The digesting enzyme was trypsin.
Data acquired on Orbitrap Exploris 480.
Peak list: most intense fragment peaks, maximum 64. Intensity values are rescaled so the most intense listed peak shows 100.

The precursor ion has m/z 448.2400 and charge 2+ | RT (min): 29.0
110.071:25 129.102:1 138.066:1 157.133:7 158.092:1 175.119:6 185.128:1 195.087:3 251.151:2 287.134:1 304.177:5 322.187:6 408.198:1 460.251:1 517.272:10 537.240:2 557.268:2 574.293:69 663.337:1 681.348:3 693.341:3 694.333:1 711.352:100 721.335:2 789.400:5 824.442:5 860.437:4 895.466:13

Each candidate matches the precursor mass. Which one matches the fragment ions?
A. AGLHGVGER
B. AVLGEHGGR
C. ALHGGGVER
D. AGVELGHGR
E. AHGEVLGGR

Best fit: C
Matched b and y ions stand at 4 for A, 2 for B, 8 for C, 2 for D and 2 for E.

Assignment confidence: almost certain
Ion assignments: y7 at 711.352, y6 at 574.293, immonium H at 110.071, y5 at 517.272, a2 at 157.133, y1 at 175.119, b3 at 322.187, y8 at 824.442, b3-H2O at 304.177, internal-HG at 195.087, y7-H2O at 693.341, y6-NH3 at 557.268, internal-LH at 251.151, y7-NH3 at 694.333, y4 at 460.251, y2-NH3 at 287.134, b2 at 185.128, y1-NH3 at 158.092